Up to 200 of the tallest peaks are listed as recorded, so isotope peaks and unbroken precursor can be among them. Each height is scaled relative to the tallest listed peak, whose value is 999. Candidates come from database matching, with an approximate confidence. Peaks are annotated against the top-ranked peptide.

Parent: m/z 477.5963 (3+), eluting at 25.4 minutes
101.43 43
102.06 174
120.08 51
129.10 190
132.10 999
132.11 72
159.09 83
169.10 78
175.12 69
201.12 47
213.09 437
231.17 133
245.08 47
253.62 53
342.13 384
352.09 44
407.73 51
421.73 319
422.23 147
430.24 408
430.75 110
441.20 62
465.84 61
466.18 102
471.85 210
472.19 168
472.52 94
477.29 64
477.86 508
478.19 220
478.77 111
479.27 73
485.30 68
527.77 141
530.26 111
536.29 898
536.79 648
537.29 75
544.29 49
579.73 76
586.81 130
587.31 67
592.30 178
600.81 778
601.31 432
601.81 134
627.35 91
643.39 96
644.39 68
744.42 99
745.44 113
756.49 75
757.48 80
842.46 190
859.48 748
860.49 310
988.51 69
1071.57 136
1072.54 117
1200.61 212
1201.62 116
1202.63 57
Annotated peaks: 102.06: E immonium, 120.08: F immonium, 132.10: y1+, 213.09: int(PD), 231.17: y2+, 245.08: int(DE), 342.13: int(PDE), 421.73: b7-NH3++, 422.23: b7-NH3++ isotope, 430.24: b7++, 430.75: b7++ isotope, 441.20: int(PDEV), 485.30: b4-H2O+, 527.77: b9-NH3++, 536.29: b9++, 536.79: b9++ isotope, 537.29: b9++ 2nd isotope, 592.30: b10-NH3++, 600.81: b10++, 601.31: b10++ isotope, 601.81: b10++ 2nd isotope, 745.44: b6+, 842.46: b7-NH3+, 859.48: b7+, 860.49: b7+ isotope, 1071.57: b9+, 1200.61: b10+
Sequence: KFRAELNPDEVL, very likely
Molecular formula: C64H103N17O20 | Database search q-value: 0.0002 | Neutral mass: 1429.767 Da | Order not fixed by the main ion series: K1-L6, P8-D9

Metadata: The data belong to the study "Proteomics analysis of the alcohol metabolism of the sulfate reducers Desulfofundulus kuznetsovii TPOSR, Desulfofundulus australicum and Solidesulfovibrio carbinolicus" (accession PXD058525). Sample details: material: cells; genotype: wild type; treatment: electron donor: ethanol; dose: 20 mM; medium: sulfate basal medium with cobalt and vitamin B12; time: mid-exponential phase. Digestion protease: trypsin. Fragmentation by HCD; spectra measured on Orbitrap Exploris 480.